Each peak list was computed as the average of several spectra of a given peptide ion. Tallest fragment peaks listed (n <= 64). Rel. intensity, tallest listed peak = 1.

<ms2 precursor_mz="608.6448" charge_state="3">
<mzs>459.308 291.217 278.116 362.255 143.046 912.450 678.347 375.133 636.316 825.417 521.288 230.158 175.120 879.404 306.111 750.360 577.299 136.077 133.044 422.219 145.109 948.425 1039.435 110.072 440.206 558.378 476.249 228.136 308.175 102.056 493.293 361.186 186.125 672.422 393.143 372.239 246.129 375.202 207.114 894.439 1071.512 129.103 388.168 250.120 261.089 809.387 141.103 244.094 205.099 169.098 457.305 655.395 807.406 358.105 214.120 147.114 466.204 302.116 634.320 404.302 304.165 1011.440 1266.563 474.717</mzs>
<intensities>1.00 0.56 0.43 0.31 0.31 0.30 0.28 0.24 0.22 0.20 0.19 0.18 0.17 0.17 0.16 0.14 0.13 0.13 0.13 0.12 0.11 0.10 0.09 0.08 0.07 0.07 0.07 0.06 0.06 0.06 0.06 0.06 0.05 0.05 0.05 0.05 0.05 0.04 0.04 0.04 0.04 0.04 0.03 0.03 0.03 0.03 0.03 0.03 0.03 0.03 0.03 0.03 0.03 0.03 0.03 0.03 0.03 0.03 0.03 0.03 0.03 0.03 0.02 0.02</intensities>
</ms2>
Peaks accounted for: 291.217 y1 +K(itraq4); 362.255 y2 +A; 459.308 y3 +P; 230.158 y3++; 558.378 y4 +V; 672.422 y5 +N; 308.175 b1 +(itraq4)-Y; 422.219 b2 +N; 521.288 b3 +V; 636.316 b4 +D; 750.360 b5 +N; 879.404 b6 +E; 1039.435 b7 +C(cam); 1266.563 b9 +LN; 655.395 y5-NH3; 493.293 a3; 1011.440 a7; 141.103 int(PA-CO); 169.098 int(PA); 186.125 int(NV-CO); 214.120 int(NV); 228.136 int(LN); 244.094 int(NE); 388.168 int(C(cam)LN); 102.056 Imm-E; 133.044 Imm-C(cam); 136.077 Imm-Y; 145.109 whole tag
Leading candidate: (itraq4)-YNVDNEC(cam)LNVPAK(itraq4), secure
PTMs: an iTRAQ 4-plex tag on the N-terminus, carbamidomethylation on C7 and an iTRAQ 4-plex tag on K13
Bonds covered: 12 of 12

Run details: The sample is from Plasmodium falciparum. Fragmentation was done with HCD.